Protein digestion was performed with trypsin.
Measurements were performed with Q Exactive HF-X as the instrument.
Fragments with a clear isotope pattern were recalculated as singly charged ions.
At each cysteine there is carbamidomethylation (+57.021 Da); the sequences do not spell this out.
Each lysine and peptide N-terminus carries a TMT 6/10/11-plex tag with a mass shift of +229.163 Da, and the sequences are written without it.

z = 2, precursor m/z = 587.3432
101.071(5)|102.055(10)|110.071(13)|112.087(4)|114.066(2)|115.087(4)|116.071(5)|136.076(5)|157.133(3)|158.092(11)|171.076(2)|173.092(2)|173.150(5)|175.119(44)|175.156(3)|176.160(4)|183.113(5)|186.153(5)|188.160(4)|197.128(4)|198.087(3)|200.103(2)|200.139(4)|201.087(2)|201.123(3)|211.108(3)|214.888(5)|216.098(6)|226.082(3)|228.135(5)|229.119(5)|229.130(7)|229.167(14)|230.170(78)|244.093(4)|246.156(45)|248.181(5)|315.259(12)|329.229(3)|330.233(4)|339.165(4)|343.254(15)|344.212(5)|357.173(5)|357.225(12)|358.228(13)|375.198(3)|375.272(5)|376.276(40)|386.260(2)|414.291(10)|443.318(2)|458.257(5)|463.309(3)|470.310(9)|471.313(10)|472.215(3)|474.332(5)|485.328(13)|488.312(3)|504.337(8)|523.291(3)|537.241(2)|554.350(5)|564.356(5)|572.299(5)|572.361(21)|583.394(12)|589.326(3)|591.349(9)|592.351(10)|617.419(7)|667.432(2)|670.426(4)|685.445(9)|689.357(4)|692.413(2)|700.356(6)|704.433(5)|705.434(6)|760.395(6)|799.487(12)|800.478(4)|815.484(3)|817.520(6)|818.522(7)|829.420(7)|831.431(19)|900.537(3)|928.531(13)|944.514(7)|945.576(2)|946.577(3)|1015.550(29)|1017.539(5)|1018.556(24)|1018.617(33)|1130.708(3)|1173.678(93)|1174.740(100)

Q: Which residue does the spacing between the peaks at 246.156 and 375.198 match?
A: Here the gap is 129.042, a match for glutamate (E) with its residue mass of 129.043.

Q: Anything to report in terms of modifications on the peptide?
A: No modifications to list.

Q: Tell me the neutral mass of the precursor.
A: Using (m/z − 1.00728) × 2, the mass is 1172.672 Da.

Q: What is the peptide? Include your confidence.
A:
1) LAASLNEAR (firm, 99%)

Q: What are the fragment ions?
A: 102.055 (imm(E)) | 112.087 (imm(R-NH3)) | 158.092 (y1-NH3) | 175.119 (y1) | 229.130 (y2-NH3) | 230.170 (intact tag) | 246.156 (y2) | 315.259 (a1) | 343.254 (b1) | 375.198 (y3) | 414.291 (b2) | 472.215 (y4-NH3) | 485.328 (b3) | 554.350 (b4-H2O) | 572.361 (b4) | 667.432 (b5-H2O) | 685.445 (b5) | 689.357 (y6) | 760.395 (y7) | 799.487 (b6) | 831.431 (y8) | 900.537 (a7) | 928.531 (b7) | 1173.678 (prec)

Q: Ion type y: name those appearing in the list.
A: y1, y2, y3, y6, y7 and y8.

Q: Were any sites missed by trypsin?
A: No missed cleavages.

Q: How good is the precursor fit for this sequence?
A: Calculated m/z 587.3431 implies an error of +0.2 ppm.

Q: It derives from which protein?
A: Laminin subunit alpha-3 (LAMA3, Q16787), residues 2111 to 2119.